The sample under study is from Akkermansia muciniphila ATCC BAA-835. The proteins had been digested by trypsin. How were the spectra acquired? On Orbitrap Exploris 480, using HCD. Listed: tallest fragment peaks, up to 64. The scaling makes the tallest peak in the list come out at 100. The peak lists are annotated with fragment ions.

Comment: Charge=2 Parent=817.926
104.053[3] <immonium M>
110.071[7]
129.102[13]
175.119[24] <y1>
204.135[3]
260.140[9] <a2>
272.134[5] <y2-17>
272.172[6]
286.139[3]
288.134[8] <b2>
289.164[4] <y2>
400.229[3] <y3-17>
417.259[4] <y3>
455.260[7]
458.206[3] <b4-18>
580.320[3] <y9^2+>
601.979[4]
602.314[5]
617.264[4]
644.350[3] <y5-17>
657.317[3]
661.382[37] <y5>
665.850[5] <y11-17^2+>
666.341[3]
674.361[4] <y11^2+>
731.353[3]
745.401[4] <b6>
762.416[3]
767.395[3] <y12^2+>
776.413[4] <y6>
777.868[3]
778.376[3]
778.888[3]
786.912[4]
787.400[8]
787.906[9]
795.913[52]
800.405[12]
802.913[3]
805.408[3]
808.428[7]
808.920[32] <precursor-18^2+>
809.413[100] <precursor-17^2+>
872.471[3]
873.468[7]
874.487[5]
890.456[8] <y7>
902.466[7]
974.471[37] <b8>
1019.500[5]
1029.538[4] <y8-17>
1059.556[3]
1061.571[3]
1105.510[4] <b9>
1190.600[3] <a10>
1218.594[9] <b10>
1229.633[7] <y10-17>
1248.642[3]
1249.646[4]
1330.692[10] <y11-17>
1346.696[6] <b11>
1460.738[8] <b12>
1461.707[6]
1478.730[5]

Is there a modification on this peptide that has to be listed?
Nope.

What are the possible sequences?
TWTSLRNDMIKNR - confident